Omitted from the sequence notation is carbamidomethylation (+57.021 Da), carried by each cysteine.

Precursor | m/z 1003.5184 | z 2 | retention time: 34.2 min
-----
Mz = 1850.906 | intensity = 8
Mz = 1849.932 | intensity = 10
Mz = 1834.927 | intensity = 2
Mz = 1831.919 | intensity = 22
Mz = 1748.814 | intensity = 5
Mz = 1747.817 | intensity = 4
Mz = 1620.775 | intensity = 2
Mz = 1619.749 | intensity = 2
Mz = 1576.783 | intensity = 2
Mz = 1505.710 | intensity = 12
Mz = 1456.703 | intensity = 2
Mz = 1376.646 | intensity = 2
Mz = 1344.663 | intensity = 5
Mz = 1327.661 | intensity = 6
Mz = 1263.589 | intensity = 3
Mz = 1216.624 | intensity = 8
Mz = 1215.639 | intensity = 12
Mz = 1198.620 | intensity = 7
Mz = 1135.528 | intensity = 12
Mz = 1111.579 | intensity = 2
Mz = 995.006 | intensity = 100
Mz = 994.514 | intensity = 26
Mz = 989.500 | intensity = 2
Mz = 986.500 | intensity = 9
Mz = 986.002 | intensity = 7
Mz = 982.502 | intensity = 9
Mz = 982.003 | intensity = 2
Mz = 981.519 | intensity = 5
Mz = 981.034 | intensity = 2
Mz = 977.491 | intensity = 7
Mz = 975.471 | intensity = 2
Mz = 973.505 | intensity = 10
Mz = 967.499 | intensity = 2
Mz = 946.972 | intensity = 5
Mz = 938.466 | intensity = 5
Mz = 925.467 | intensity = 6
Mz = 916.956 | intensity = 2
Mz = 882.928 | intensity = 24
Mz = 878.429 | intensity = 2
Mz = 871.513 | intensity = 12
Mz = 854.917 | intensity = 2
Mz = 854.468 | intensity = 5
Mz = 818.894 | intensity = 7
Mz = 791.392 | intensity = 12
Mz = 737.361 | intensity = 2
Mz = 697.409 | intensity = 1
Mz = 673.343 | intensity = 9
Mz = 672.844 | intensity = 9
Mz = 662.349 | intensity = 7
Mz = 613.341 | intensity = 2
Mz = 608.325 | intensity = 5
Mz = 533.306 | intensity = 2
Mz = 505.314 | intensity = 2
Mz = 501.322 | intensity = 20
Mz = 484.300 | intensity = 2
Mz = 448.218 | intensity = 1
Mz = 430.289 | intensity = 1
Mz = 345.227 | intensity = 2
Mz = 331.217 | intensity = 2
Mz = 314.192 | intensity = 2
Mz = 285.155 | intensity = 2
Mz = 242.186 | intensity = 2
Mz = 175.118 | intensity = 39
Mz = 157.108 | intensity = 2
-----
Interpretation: LKGAYEESQEQLEAVRR - near certain
Elemental formula: C85H140N26O30
Precursor error: -0.3 ppm
Explained intensity: 79%
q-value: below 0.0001
What each peak is:
- y1-H2O+, 157.108
- y1+, 175.118
- b2+, 242.186
- y2-NH3+, 314.192
- y2+, 331.217
- y3+, 430.289
- y4-NH3+, 484.300
- y4+, 501.322
- a5+, 505.314
- b5+, 533.306
- y10++, 608.325
- y5-NH3+, 613.341
- b6+, 662.349
- y11++, 672.844
- y11++ isotope, 673.343
- y12++, 737.361
- b7+, 791.392
- y13++, 818.894
- y7-NH3+, 854.468
- y7+, 871.513
- b8+, 878.429
- y15++, 882.928
- y16-NH3++, 938.466
- y16++, 946.972
- precursor-H2O++, 994.514
- precursor-NH3++, 995.006
- y9-NH3+, 1111.579
- b10+, 1135.528
- y10-NH3+, 1198.620
- y10+, 1215.639
- b11+, 1263.589
- y11-NH3+, 1327.661
- y11+, 1344.663
- b12+, 1376.646
- y12-NH3+, 1456.703
- b13+, 1505.710
- y13-NH3+, 1619.749
- y15-NH3+, 1747.817
- y15-NH3+ isotope, 1748.814
- b16+, 1831.919

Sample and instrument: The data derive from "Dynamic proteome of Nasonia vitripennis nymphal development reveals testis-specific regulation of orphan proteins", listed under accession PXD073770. The sample originates from Nasonia vitripennis. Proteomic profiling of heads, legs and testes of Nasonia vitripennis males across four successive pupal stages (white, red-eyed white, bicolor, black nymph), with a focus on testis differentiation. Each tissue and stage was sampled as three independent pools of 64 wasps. The protein sample was treated with trypsin for digestion. Run on Q Exactive HF.